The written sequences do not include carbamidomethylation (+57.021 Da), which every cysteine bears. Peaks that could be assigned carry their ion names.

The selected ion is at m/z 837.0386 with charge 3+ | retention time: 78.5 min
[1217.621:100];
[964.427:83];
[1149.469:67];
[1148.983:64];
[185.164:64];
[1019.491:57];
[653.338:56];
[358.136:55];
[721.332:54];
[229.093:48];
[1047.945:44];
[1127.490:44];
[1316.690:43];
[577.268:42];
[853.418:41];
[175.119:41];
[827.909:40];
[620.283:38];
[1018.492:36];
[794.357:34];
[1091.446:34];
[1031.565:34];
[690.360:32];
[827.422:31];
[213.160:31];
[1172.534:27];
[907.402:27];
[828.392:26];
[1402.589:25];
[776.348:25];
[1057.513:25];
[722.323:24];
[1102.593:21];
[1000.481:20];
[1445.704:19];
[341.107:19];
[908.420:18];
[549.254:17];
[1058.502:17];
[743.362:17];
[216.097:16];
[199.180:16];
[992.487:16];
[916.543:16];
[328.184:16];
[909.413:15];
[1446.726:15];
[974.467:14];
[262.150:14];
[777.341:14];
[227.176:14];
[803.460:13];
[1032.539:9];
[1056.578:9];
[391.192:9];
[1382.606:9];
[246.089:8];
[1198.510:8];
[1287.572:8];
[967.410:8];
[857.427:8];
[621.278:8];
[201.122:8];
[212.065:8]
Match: unknown

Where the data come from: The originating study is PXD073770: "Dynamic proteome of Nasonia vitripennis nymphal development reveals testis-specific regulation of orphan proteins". Material from Nasonia vitripennis was analysed. Digestion protease: trypsin. Mass spectrometer: Q Exactive HF.